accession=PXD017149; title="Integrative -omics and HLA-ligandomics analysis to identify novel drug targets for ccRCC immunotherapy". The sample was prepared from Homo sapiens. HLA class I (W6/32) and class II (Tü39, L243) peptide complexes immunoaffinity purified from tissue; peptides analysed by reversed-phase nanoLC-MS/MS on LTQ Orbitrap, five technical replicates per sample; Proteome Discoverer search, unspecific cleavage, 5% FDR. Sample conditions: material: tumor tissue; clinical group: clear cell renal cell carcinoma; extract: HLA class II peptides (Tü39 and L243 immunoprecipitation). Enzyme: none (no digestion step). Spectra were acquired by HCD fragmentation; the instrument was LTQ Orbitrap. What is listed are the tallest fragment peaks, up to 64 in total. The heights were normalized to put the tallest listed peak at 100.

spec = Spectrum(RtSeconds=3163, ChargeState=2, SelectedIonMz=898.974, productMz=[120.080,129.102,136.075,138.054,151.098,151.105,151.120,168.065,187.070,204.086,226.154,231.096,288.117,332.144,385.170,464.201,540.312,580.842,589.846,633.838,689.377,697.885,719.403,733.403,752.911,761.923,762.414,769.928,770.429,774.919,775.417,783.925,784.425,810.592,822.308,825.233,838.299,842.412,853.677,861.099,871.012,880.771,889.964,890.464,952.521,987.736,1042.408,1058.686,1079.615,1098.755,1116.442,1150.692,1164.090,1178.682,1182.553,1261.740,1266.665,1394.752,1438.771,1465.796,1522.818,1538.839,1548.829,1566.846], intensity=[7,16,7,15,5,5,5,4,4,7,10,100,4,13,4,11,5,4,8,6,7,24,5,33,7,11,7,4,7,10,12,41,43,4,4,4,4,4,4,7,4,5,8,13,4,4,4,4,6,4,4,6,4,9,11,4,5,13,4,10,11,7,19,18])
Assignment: KPSPRLGELTVTDATPD (prob. 0.90)
Calculated monoisotopic mass: 1795.9316 Da
Cleavages seen: 6 of 16
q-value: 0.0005
Protein: Tenascin-X (TNXB, P22105)
Taxon: Homo sapiens
Stretches of unproven order: K1-P2, S3-T10, T12-D13, P16-D17
Ion assignments:
- GE internal, 187.070
- b2, 226.154
- y2, 231.096
- TDA internal, 288.117
- y3, 332.144
- y4-H2O, 385.170
- b10^2+, 540.312
- b11-H2O^2+, 580.842
- b11^2+, 589.846
- b13^2+, 697.885
- b14^2+, 733.403
- b15-H2O^2+, 774.919
- b15-NH3^2+, 775.417
- b15^2+, 783.925
- b15^2+ isotope, 784.425
- prec-H2O^2+, 889.964
- prec-NH3^2+, 890.464
- b10, 1079.615
- a11, 1150.692
- b11, 1178.682
- b13, 1394.752
- b14, 1465.796
- a15, 1538.839
- b15-H2O, 1548.829
- b15, 1566.846